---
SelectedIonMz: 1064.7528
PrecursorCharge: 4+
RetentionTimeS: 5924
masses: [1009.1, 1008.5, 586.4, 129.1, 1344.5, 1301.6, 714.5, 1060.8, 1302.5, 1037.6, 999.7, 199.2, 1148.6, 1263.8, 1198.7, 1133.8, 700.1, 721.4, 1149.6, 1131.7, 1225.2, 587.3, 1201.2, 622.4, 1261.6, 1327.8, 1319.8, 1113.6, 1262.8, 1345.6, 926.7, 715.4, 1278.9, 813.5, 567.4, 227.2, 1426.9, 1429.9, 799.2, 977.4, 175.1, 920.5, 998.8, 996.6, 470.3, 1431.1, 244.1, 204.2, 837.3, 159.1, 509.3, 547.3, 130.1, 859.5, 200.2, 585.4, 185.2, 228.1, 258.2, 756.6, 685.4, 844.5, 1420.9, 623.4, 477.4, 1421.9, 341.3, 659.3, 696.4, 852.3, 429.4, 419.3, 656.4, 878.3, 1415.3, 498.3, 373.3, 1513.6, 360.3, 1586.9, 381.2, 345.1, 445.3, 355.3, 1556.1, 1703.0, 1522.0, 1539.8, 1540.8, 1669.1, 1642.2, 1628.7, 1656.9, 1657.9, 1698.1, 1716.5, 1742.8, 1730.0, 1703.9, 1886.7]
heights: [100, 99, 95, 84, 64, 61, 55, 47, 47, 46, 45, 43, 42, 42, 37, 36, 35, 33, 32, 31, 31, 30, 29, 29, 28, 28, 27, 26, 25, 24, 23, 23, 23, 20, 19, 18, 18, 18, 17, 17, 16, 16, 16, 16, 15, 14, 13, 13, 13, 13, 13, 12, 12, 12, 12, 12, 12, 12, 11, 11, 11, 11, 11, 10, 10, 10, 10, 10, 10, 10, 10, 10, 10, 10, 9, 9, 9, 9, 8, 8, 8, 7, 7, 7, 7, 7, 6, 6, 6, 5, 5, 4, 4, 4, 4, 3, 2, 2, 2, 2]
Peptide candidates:
1. LIKDDASDVQEDSAMEDKFYSLDELHILDMIEQGSAGK, probability 0.99
Modifications: none
Elemental formula: C182H287N45O68S2
Theoretical neutral mass: 4254.9825 Da
Mass error: -0.1 ppm
Backbone bonds with an ion: 16 of 37
Species: Homo sapiens
Neutral mass: 4254.982 Da
Order taken from the database: S7-E11, D12-M15, D17-E24, L28-D29, M30-E32, G34-A36, G37-K38
Fragment matches: y1-H2O at 129.1 | a2 at 199.2 | y2 at 204.2 | b2 at 227.2 | y3-NH3 at 258.2 | y4-NH3 at 345.1 | b3 at 355.3 | y5 at 419.3 | b4 at 470.3 | y6 at 547.3 | b5-H2O at 567.4 | b5 at 585.4 | b6 at 656.4 | y7-NH3 at 659.3 | y13(2+) at 700.1 | y14(2+) at 756.6 | y22(3+) at 837.3 | y9 at 920.5 | y20(2+) or y30(3+) at 1133.8 | y11 at 1148.6 | y11 13C at 1149.6 | y32(3+) at 1201.2 | y12 at 1261.6 | y35(3+) or a12 at 1301.6 | y23(2+) at 1319.8 | y25(2+) or b25-H2O(2+) at 1420.9 | b25(2+) at 1429.9 | y27(2+) at 1522.0 | b29(2+) at 1669.1 | b16-H2O at 1730.0

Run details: Species sampled: Homo sapiens. Recorded for this sample: strain: HEK; material: cell lysate; extract: GFP-Trap immunoprecipitation, on-bead trypsin/LysC digest; time: 2 days after transfection. The protein sample was treated with trypsin for digestion. Instrument and fragmentation method: Orbitrap Fusion, HCD. Low-resolution MS/MS; allow 0.5 m/z on fragment masses.